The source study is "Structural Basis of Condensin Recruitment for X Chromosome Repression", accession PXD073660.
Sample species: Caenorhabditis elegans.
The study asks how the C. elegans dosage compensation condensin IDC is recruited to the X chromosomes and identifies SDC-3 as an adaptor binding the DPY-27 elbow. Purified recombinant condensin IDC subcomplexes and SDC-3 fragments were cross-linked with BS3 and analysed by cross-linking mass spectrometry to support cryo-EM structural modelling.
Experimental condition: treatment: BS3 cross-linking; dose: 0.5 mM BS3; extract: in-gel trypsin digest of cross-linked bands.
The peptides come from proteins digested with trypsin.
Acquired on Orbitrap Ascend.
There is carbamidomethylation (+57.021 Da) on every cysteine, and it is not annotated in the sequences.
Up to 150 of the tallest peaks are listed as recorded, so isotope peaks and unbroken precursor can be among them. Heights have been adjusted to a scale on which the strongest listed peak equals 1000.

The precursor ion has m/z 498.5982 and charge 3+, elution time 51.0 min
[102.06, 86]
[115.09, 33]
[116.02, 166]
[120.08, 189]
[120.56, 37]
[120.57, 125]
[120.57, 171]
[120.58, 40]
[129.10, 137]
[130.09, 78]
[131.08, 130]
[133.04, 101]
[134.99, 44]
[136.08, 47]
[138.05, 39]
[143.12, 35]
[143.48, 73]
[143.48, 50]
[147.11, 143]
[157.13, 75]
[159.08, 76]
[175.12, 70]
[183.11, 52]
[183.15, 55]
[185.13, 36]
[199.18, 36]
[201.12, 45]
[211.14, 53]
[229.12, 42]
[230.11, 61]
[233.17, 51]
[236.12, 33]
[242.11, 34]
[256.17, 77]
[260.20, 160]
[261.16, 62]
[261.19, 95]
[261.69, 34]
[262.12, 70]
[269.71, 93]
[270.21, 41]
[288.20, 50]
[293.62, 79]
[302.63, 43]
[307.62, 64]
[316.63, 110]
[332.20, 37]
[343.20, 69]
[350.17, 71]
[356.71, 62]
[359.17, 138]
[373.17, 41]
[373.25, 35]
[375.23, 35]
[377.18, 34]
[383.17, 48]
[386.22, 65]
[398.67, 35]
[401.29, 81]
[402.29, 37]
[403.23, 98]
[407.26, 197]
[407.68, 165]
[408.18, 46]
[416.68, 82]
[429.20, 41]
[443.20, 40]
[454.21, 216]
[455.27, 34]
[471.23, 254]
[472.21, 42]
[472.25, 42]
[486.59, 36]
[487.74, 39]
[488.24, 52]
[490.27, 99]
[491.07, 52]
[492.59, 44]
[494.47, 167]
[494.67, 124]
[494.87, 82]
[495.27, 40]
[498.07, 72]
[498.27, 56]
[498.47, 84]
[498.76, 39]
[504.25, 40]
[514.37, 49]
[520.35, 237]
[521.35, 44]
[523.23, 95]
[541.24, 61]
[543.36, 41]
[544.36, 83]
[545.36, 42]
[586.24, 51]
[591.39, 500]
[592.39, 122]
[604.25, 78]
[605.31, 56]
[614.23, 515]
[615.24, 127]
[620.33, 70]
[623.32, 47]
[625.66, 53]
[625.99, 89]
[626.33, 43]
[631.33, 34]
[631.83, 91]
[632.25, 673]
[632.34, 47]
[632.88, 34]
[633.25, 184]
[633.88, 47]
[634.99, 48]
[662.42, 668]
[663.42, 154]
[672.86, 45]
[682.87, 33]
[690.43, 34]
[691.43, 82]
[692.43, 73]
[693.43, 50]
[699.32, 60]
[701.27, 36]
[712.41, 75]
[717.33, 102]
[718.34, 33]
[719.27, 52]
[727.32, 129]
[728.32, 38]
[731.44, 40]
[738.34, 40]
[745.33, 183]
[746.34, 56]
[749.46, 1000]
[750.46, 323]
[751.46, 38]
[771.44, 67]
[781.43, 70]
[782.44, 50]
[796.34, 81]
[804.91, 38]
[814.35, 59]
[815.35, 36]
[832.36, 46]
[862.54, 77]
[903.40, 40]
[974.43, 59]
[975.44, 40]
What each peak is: 147.11 y(1) +K, 260.20 y(2) +I, 407.26 y(3) +F, 520.35 y(4) +L, 591.39 y(5) +A, 662.42 y(6) +A, 749.46 y(7) +S, 375.23 y(7)^2, 862.54 y(8) +I, 682.87 y(12)^2, 472.21 b(4), 632.25 b(5) +C, 316.63 b(5)^2, 745.33 b(6) +I, 373.17 b(6)^2, 832.36 b(7) +S, 416.68 b(7)^2, 903.40 b(8) +A, 974.43 b(9) +A, 129.10 y(1)-18, 130.09 y(1)-17, 731.44 y(7)-18, 383.17 b(3)-18, 454.21 b(4)-18, 614.23 b(5)-18, 307.62 b(5)-18^2, 727.32 b(6)-18, 814.35 b(7)-18, 407.68 b(7)-18^2, 443.20 b(8)-18^2, 102.06 a(1), 604.25 a(5), 717.33 a(6), 492.59 prec-18^3, 131.08 SA-28 internal, 157.13 AL-28 internal, 159.08 SA internal, 183.11 IS-18 internal, 185.13 AL internal, 201.12 IS internal, 230.11 SAA internal, 233.17 LF-28 internal, 256.17 AAL internal, 261.16 LF internal, 332.20 ALF internal, 343.20 ISAA internal, 403.23 AALF internal, 120.08 imm. F, 133.04 imm. C(cam), 408.18 b(7)-18^2 M+1, 521.35 y(4) M+1, 592.39 y(5) M+1, 615.24 b(5)-18 M+1, 633.25 b(5) M+1, 663.42 y(6) M+1, 718.34 a(6) M+1, 728.32 b(6)-18 M+1, 746.34 b(6) M+1, 750.46 y(7) M+1, 751.46 y(7) M+2, 815.35 b(7)-18 M+1, 975.44 b(9) M+1
Suggested sequence: EDRACISAALFIK [0.99]
Modified residues: only the fixed ones | Calculated monoisotopic mass: 1492.7708 Da | Precursor mass error: +1.3 ppm | Matched intensity: 61% | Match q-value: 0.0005 | Protein match: Condensin complex subunit capg-1 (capg-1, G5EFJ4) | Observed mass: 1492.773 Da | Stretches of unproven order: D2-A4